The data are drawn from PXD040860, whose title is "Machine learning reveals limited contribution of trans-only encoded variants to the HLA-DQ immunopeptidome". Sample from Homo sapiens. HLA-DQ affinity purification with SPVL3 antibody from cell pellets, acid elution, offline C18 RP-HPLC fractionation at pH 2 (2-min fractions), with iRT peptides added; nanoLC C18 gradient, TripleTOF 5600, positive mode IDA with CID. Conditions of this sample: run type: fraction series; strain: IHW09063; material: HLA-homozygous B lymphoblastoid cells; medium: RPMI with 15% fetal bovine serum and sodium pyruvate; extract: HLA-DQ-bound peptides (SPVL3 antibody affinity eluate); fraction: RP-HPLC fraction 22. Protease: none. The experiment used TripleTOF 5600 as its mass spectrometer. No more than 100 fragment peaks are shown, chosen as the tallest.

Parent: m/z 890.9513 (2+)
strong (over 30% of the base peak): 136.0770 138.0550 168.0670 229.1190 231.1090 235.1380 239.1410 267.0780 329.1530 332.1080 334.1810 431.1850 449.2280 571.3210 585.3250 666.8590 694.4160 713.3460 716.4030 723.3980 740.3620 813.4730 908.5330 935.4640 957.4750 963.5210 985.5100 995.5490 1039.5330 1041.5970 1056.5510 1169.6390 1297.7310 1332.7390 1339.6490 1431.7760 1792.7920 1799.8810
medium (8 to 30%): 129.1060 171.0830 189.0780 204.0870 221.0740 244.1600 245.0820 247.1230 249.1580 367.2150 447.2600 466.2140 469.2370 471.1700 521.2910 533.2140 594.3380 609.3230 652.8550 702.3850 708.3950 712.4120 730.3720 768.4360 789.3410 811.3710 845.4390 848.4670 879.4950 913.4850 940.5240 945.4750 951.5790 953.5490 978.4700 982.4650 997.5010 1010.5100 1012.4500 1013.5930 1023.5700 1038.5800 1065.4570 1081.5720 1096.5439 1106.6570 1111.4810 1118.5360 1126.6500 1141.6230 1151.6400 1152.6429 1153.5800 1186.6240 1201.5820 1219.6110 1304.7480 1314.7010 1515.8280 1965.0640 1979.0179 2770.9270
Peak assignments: 221.0740: y2 | 334.1810: b3 | 447.2600: b4 | 712.4120: b6 | 813.4730: b7 | 1041.5970: b9 | 521.2910: b9²⁺ | 1169.6390: b10 | 585.3250: b10²⁺ | 1332.7390: b11 | 666.8590: b11²⁺ | 1431.7760: b12 | 716.4030: b12²⁺ | 332.1080: y3-H2O | 431.1850: y4-H2O | 694.4160: b6-H2O | 908.5330: b8-H2O | 1023.5700: b9-H2O | 1151.6400: b10-H2O | 1152.6429: b10-NH3 | 1314.7010: b11-H2O | 1013.5930: a9 | 367.2150: internal KHT | 136.0770: imm Y
Best match: LGYLKHTLDQYVESD, 0.99
Chemical formula: C80H121N19O27 | Share of listed intensity explained: 35% | Cleavages seen: 9 of 14 | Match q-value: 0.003 | Taxon: Homo sapiens | Observed mass: 1779.888 Da